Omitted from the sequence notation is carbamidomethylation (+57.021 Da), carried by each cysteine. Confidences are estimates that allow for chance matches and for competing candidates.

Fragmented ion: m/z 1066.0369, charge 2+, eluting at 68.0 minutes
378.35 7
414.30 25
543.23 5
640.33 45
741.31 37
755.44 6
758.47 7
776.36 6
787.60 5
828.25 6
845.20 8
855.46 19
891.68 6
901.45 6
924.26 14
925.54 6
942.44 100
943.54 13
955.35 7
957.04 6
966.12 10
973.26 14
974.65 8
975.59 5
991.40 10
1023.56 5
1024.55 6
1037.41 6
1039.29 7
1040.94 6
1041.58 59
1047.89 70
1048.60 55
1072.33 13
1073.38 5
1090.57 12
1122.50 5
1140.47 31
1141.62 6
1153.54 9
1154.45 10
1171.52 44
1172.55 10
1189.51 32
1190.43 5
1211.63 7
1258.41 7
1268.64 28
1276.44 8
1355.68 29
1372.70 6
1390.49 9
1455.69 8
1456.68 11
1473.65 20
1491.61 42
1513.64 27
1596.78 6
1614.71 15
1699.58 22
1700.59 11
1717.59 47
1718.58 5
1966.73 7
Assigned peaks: y4 = 414.30, y5 +E = 543.23, y6 +P = 640.33, y7 +T = 741.31, y8 +N = 855.46, y9 +S = 942.44, y10 +V = 1041.58, y11 +V = 1140.47, y12 +A = 1211.63, y13 +G = 1268.64, y14 +S = 1355.68, y15 +T = 1456.68, y16 +G = 1513.64, y17 +T = 1614.71, y20(2+) +MNA = 966.12, b8 = 776.36, b11 +SGA = 991.40, b12 +V = 1090.57, b13 +V = 1189.51, b14 +S = 1276.44, b15 +N = 1390.49, b16 +T = 1491.61, b18 +PE = 1717.59, y9-NH3 = 925.54, y10-H2O = 1023.56, y10-NH3 = 1024.55, y11-H2O = 1122.50, y17-H2O = 1596.78, y20-H2O(2+) = 957.04, b8-H2O = 758.47, b9-H2O = 845.20, b11-H2O = 973.26, b12-H2O = 1072.33, b13-H2O = 1171.52, b14-H2O = 1258.41, b15-H2O = 1372.70, b16-H2O = 1473.65, b18-H2O = 1699.58, b21-H2O = 1966.73, y9 isotope = 943.54, y11 isotope = 1141.62, b13 isotope = 1190.43, b18-H2O isotope = 1700.59, b18 isotope = 1718.58
Best hit: SIMNATGTSGAVVSNTPEPGLK
How sure: high, 99%
Other contenders: n/a
Chemical formula: C89H151N25O33S; Calculated mass: 2130.0627 Da; Error: -1.6 ppm; Explained intensity: 76%; Bonds covered: 15 of 21; Protein match: Phosphopantothenoylcysteine decarboxylase subunit SIS2 (SIS2, P36024); Location: 69-90; Precursor neutral mass: 2130.059 Da; Residues the ladder does not order: S1-I2, M3-A5, P19-K22

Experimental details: The material is from Saccharomyces cerevisiae. Digestion of the proteins employed trypsin. The instrument used was LTQ Orbitrap. Low-resolution MS/MS; allow 0.5 m/z on fragment masses.